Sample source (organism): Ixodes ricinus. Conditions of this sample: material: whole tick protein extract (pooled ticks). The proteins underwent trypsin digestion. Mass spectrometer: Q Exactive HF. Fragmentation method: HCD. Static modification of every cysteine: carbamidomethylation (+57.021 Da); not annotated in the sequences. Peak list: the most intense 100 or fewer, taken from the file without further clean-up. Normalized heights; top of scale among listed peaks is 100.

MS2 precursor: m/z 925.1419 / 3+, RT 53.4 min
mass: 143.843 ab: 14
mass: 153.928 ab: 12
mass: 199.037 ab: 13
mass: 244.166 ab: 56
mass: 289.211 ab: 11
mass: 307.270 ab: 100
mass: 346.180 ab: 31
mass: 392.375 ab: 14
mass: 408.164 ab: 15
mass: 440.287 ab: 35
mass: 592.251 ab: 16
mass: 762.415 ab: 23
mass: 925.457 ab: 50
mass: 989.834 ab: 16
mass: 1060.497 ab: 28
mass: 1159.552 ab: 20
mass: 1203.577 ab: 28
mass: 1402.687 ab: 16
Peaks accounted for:
| m/z | ion |
|---|---|
| 244.166 | y2 |
| 440.287 | y4 |
| 1203.577 | y11 |
| 1402.687 | y13 |
| 346.180 | b3 |
| 1060.497 | b10 |
| 1159.552 | b11 |
Top candidate: M[+15.9949]VVITQGAEDVIVAQGNDTQTFPVPK
P(correct): 90%
Modified residues: oxidation on M1
Molecular formula: C121H197N31O41S
Calculated mass: 2772.4004 Da
Precursor mass error: +1.3 ppm
Intensity explained: 43%
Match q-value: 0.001
Observed mass: 2772.404 Da